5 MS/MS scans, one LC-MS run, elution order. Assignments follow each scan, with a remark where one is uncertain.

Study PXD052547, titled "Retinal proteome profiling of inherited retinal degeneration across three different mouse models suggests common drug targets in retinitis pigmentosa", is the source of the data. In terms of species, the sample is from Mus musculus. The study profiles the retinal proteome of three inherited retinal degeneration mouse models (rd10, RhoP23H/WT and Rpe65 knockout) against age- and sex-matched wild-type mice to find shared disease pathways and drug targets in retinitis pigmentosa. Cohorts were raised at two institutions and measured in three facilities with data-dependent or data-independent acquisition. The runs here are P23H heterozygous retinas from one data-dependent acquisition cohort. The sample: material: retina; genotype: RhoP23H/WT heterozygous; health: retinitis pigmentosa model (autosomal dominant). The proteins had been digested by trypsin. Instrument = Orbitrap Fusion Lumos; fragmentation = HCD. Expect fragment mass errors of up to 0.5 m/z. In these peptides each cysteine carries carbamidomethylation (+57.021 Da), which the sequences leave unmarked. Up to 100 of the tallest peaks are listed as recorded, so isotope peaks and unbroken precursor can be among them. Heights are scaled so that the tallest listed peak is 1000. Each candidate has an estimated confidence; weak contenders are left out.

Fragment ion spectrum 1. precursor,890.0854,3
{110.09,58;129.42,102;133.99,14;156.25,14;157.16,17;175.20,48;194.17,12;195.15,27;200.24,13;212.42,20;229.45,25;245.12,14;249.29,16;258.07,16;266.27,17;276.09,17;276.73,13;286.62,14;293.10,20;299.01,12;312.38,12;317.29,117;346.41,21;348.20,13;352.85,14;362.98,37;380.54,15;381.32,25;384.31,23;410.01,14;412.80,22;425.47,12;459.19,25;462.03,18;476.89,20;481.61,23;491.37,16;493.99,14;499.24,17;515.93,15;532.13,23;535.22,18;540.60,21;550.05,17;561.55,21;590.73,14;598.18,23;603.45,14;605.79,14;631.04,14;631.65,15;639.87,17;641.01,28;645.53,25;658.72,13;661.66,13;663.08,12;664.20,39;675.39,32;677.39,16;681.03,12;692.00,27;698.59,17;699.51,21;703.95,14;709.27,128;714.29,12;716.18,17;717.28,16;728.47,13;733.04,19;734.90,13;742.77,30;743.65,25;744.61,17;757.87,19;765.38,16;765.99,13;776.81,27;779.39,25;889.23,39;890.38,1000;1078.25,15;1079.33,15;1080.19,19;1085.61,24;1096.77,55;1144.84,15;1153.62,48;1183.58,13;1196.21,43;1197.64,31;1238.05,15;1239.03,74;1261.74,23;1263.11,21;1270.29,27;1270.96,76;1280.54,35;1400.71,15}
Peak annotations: 175.20 y1, 535.22 y4, 664.20 y5, 779.39 y6, 1280.54 y10, 641.01 y10²⁺, 709.27 y11²⁺, 765.99 y12²⁺, 1096.77 y17²⁺, 1153.62 y18²⁺, 1270.96 y20²⁺, 276.09 b2, 362.98 b3, 258.07 b2-H2O, 459.19 b4-NH3, 110.09 Imm-H
Proposed sequence: KM[+15.9949]SIQEYELIHQ[+0.9840]DKEDESCLR (prob. 0.45) or KM[+15.9949]SIQEYELIHQDKEDESCLR via the M+1 peak (prob. 0.45)
Deamidation and a 13C precursor both add about 1 Da.
Protein match: Phosducin (Pdc, Q9QW08)

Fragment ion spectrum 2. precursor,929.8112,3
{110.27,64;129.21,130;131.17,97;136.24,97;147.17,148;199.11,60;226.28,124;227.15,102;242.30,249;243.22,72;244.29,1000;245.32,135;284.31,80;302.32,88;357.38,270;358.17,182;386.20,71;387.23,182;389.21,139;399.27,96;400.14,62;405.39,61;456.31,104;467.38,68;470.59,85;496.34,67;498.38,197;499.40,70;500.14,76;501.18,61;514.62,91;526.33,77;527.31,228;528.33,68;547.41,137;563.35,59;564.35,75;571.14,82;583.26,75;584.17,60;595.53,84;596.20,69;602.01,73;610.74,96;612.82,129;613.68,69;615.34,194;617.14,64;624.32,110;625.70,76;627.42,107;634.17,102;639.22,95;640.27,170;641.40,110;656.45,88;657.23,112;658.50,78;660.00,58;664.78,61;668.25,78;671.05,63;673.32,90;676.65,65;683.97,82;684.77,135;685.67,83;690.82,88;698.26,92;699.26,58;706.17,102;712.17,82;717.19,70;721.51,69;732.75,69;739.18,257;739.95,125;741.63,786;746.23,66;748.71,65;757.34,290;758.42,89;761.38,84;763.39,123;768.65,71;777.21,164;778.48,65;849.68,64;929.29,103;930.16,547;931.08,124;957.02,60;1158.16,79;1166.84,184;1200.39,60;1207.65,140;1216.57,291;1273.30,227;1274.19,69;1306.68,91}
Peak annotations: 147.17 y1, 244.29 y2, 357.38 y3, 456.31 y4, 527.31 y5, 656.45 y6, 757.34 y7, 1273.30 y22²⁺, 242.30 b2, 389.21 b3, 526.33 b4, 640.27 b5, 547.41 b9²⁺, 627.42 b10²⁺, 683.97 b11²⁺, 741.63 b12²⁺, 777.21 b13²⁺, 610.74 b15³⁺, 1216.57 y11-H2O, 136.24 Imm-Y, 528.33 y5 isotope, 758.42 y7 isotope
Proposed sequence: IQFHNVKPECLDAYNSLTEAVLPK via the M+1 peak (prob. 0.60) or IQFHNVKPECLDAYN[+0.9840]SLTEAVLPK (prob. 0.25)
Protein match: Protein NipSnap homolog 1 (Nipsnap1, O55125)

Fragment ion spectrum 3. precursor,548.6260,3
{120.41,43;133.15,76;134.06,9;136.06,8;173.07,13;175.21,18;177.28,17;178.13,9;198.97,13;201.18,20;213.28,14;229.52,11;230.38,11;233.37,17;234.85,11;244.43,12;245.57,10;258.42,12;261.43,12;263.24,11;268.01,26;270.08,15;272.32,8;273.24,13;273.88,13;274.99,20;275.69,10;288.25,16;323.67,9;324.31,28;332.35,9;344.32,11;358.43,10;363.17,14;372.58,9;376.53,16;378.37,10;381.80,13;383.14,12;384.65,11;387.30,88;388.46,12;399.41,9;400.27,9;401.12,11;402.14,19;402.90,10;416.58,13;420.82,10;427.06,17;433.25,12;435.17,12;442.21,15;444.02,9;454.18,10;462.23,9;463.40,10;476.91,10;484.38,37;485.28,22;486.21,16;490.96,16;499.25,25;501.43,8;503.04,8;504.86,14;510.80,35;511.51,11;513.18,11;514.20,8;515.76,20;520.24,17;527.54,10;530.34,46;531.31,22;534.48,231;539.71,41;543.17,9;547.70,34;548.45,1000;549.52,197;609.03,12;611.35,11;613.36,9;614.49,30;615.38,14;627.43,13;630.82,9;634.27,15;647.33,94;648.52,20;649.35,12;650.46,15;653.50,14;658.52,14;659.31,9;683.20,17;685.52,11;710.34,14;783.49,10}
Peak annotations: 175.21 y1, 534.48 y5, 268.01 y5²⁺, 499.25 y9²⁺, 120.41 Imm-F
Proposed sequence: GFEQLAVHINGSSKR via the M+1 peak (prob. 0.25) or DKWLAPDGLIFPDR via the M+1 peak (prob. 0.15)

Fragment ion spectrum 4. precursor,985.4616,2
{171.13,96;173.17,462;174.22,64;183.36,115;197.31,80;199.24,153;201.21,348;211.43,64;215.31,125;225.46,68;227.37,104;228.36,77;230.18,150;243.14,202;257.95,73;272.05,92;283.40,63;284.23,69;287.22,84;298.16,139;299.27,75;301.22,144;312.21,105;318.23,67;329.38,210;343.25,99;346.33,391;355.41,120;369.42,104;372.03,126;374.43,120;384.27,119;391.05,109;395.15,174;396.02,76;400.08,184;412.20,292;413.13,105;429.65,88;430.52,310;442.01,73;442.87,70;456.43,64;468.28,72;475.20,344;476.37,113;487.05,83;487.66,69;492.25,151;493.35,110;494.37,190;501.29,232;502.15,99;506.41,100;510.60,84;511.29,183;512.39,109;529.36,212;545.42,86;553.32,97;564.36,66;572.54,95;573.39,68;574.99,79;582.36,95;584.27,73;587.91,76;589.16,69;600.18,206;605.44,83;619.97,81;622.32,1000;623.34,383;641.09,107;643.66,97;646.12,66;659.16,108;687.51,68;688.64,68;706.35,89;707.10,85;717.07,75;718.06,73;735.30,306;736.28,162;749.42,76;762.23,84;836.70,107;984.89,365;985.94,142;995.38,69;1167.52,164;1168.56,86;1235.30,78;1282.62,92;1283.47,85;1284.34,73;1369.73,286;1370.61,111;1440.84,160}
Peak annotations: 346.33 y3, 475.20 y4, 622.32 y5, 735.30 y6, 1167.52 y10, 1282.62 y11, 1369.73 y12, 1440.84 y13, 201.21 b2, 430.52 b5, 529.36 b6, 600.18 b7, 687.51 b8, 605.44 y5-NH3, 412.20 b5-H2O, 511.29 b6-H2O, 582.36 b7-H2O, 173.17 a2, 230.18 a3, 287.22 a4, 501.29 a6, 413.13 b5-H2O isotope, 476.37 y4 isotope, 623.34 y5 isotope, 736.28 y6 isotope, 1168.56 y10 isotope, 1283.47 y11 isotope, 1370.61 y12 isotope
Proposed sequence: SLGGDVASDGDFLIFEGNR via the M+1 peak (prob. 0.90)
Modifications: none; Formula: C85H129N23O31; Calculated monoisotopic mass: 1967.9225 Da; Protein match: Transcription elongation factor SPT5 (Supt5h, O55201)

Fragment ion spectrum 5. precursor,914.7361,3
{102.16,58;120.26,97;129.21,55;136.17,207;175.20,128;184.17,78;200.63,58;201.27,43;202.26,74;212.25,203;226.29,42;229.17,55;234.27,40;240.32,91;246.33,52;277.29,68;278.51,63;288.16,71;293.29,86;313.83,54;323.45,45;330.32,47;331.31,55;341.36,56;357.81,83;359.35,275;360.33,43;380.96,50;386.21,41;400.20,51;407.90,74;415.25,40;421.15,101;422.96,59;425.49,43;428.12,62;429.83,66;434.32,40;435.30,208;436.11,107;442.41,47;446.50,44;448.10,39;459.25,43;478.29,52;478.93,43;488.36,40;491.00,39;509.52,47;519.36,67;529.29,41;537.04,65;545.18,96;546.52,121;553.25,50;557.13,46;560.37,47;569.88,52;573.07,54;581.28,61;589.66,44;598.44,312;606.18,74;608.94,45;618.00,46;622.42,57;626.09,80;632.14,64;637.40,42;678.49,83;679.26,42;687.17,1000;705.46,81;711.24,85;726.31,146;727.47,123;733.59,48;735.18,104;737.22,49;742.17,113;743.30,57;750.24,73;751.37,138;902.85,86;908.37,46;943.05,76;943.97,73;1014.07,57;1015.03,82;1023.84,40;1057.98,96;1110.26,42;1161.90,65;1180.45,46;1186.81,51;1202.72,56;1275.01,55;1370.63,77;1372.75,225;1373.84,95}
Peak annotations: 175.20 y1, 435.30 y3, 598.44 y4, 1372.75 y11, 687.17 y11²⁺, 359.35 b4, 519.36 b5, 705.46 b6, 120.26 Imm-F, 136.17 Imm-Y, 360.33 b4 isotope, 1373.84 y11 isotope
Proposed sequence: VDSGCWMLYEQPNFAGCQYFLR via the M+1 peak (prob. 0.40) or VDSGCWMLYEQ[+0.9840]PNFAGCQYFLR (prob. 0.30) or VDSGCWMLYEQPN[+0.9840]FAGCQYFLR (prob. 0.15)